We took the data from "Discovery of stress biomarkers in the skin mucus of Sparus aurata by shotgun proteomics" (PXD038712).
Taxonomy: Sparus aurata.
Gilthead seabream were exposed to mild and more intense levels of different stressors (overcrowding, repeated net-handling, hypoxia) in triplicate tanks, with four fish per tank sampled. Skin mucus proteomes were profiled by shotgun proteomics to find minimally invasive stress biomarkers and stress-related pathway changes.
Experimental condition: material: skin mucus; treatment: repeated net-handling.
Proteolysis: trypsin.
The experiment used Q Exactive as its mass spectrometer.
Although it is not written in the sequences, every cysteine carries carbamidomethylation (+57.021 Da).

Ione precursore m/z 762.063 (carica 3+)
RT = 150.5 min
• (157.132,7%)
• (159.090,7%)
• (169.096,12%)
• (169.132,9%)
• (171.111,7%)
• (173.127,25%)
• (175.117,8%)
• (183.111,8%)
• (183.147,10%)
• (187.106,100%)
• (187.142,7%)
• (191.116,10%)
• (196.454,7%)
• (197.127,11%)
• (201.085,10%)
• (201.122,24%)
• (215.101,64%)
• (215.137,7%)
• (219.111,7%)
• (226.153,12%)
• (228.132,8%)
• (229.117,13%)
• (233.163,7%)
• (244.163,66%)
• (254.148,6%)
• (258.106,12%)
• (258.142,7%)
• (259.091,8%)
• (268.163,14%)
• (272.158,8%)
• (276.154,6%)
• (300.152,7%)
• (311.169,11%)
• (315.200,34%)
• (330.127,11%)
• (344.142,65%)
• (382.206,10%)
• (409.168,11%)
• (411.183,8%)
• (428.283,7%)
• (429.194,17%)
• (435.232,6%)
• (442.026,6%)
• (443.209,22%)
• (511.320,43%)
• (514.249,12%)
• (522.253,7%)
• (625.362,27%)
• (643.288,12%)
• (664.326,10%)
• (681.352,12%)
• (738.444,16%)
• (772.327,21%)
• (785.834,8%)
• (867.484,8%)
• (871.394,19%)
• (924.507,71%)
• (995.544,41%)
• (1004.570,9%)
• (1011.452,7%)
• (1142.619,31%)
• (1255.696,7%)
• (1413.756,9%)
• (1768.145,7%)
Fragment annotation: {"y2": 244.16, "y3": 315.20, "y5": 511.32, "y6": 625.36, "y7": 738.44, "y8": 867.48, "y9": 924.51, "y10": 995.54, "y11": 1142.62, "y12": 1255.70, "y14": 1413.76, "b2": 215.10, "b3": 344.14, "b4": 443.21, "b5": 514.25, "b6": 643.29, "b7": 772.33, "b8": 871.39, "y2-H2O": 226.15, "b10-H2O": 1011.45, "a2": 187.11, "internal AP": 169.10, "internal PV-CO": 169.13, "internal VA": 171.11, "internal FA-CO": 191.12, "internal PV": 197.13, "internal AE": 201.09, "internal VE-CO": 201.12, "internal FA": 219.11, "internal LN": 228.13, "internal VE": 229.12, "internal SAL-H2O": 254.15, "internal AGE": 258.11, "internal VSA": 258.14, "internal EE": 259.09, "internal PVA": 268.16, "internal SAL": 272.16, "internal EVA": 300.15, "internal NPV": 311.17, "internal AEE": 330.13, "internal NPVA": 382.21, "internal EVAE": 429.19}
Best match: DVEVAEEVSALFAGELNPVAPK
Conf.: 0.99
Competing matches: nothing close
PTMs: none | Chemical formula: C102H162N24O35 | Calculated mass: 2283.1634 Da | Share of listed intensity explained: 83% | Protein match: AP-3 complex subunit delta-1 (AP3D1, A0A671VKA3) | Position in protein: 589-610 | Protein's organism: Sparus aurata | Order not shown by the fragments: D1-V2, S9-A10, P18-V19, P21-K22